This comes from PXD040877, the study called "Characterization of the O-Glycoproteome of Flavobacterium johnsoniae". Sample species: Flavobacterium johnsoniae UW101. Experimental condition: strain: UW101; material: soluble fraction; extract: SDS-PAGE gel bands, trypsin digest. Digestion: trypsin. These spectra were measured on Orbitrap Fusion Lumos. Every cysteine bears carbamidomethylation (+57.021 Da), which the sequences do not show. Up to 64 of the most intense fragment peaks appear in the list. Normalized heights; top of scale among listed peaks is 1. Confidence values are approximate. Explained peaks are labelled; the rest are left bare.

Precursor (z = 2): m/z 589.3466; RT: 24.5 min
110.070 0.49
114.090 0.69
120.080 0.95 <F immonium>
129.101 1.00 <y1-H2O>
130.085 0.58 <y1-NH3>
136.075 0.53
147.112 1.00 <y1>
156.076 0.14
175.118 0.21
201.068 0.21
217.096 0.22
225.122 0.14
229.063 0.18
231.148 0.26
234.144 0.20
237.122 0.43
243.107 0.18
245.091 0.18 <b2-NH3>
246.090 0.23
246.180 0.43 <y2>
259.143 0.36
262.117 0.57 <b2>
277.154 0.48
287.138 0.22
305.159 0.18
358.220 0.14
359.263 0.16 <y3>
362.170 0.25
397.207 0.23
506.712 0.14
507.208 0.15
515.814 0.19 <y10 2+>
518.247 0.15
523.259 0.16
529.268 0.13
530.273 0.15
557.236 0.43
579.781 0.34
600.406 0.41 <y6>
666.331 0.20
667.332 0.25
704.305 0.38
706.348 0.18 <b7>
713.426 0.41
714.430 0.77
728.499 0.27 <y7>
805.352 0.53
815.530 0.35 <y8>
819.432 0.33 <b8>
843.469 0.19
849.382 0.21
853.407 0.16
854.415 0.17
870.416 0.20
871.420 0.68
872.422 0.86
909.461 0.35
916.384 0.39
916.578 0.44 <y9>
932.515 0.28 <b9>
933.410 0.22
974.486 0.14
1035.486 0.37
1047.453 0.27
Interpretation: FNTSKGAILVK
Match confidence: secure, 99%
Alternative assignments: n/a
Elemental formula: C54H92N14O15 | Backbone bonds with an ion: 9 of 10 | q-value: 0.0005 | Taxon: Flavobacterium johnsoniae | Order taken from the database: G6-A7